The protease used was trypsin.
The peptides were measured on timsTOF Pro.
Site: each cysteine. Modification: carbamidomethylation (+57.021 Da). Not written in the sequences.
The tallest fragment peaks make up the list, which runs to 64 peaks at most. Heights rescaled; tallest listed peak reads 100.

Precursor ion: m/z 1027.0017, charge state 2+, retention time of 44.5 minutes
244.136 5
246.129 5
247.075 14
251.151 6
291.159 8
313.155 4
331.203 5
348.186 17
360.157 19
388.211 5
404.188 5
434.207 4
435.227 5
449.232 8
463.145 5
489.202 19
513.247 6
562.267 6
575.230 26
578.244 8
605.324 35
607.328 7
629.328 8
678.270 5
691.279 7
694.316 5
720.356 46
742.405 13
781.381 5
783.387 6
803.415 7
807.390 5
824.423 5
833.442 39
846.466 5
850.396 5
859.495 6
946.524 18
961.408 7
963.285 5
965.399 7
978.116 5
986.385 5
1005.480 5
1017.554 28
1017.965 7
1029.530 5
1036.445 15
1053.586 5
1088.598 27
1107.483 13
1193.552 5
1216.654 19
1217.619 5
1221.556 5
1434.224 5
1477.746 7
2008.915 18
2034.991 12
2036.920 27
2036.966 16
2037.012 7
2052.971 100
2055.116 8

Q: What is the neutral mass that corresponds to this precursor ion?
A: Using (m/z − 1.00728) × 2, the mass is 2051.989 Da.

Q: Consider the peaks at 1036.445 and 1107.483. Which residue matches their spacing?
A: The interval measures 71.038 and matches alanine (A), residue mass 71.037.

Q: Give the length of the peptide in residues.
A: Length: 21 residues.

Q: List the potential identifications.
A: DMLESGGFQAALLDGVTGSGK
Confidence in the match: 99%

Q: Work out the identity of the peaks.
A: 247.075 -> b2, 348.186 -> y4, 360.157 -> b3, 449.232 -> y5, 489.202 -> b4, 605.324 -> y7, 720.356 -> y8, 833.442 -> y9, 946.524 -> y10, 965.399 -> b9, 1017.554 -> y11, 1036.445 -> b10, 1088.598 -> y12, 1107.483 -> b11, 1216.654 -> y13, 1477.746 -> y16

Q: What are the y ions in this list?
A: y4, y5, y7, y8, y9, y10, y11, y12, y13 and y16.

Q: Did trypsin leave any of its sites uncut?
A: Missed sites: 0.

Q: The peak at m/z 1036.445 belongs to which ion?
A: The ion observed at m/z 1036.445 is b10. It represents the first 10 residues (DMLESGGFQA), charge 1+.

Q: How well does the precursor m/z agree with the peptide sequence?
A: Calculated m/z 1026.9990 implies an error of +2.7 ppm.